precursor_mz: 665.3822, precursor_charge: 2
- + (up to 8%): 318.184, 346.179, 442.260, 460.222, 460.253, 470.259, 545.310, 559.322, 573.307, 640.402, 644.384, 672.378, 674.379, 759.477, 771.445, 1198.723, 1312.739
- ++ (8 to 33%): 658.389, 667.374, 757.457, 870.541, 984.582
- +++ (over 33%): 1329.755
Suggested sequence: MK(hib)NIVVVEGVR
P(correct): 90%
Modifications: hydroxyisobutyrylation on K2; Calculated mass: 1328.7486 Da; Bond coverage: 7 of 10; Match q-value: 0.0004; Species: Mus musculus; Peptide ends: one end was not made by the enzyme
Labelled peaks: y4 (460.253), y5 (559.322), y6 (658.389), y7 (757.457), y8 (870.541), y9 (984.582), y10 (1198.723), b2 (346.179), b3 (460.222), b4 (573.307), b5 (672.378), b6 (771.445), a2 (318.184), a4 (545.310), a5 (644.384), parent (1329.755)

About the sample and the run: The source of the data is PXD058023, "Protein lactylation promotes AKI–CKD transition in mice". Taxon: Mus musculus. Conditions of this sample: material: kidney. Digestion enzyme: trypsin. Acquired on timsTOF Pro. Where isotope peaks gave a fragment's charge, it was converted to its singly charged m/z.